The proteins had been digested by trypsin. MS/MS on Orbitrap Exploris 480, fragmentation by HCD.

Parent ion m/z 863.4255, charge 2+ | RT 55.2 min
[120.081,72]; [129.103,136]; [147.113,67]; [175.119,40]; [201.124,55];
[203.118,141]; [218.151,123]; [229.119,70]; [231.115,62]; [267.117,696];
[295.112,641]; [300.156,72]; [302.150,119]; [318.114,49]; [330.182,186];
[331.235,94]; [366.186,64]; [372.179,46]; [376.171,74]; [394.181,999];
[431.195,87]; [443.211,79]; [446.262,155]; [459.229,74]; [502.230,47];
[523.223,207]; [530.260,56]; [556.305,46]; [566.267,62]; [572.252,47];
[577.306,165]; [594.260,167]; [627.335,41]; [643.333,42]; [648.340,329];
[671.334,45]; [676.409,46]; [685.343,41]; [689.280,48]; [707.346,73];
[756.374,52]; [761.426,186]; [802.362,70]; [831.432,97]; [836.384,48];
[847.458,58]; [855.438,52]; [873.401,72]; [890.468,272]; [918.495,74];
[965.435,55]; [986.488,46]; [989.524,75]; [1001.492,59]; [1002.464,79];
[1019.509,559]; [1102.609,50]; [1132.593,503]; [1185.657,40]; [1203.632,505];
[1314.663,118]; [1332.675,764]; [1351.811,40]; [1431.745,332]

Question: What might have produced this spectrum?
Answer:
#1 M(+15.99)FVEALEEIAMDIAK 99%

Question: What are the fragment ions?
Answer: F immonium = 120.081 | y1-H2O = 129.103 | y1 = 147.113 | y2-NH3 = 201.124 | y2 = 218.151 | internal VE = 229.119 | b2-CH4SO = 231.115 | a2 = 267.117 | b2 = 295.112 | internal VEA = 300.156 | internal AMD = 318.114 | b3-CH4SO = 330.182 | y3 = 331.235 | a3 = 366.186 | internal LEE = 372.179 | b3-H2O = 376.171 | b3 = 394.181 | internal IAMD = 431.195 | internal EALE = 443.211 | y4 = 446.262 | b4 = 523.223 | b5-CH4SO = 530.260 | a5 = 566.267 | y5 = 577.306 | b5 = 594.260 | y6 = 648.340 | b6 = 707.346 | y7 = 761.426 | prec-CH4SO++ = 831.432 | b7 = 836.384 | y8 = 890.468 | b8 = 965.435 | y9-H2O = 1001.492 | y9 = 1019.509 | y10 = 1132.593 | y11 = 1203.632 | y12-H2O = 1314.663 | y12 = 1332.675 | y13 = 1431.745
Another precursor seems to contribute: ITLPSSLDKVETSILAATLETIDR [z=3] - y1 = 175.119 | y7 = 847.458 | y8 = 918.495 | y9 = 989.524 | y10 = 1102.609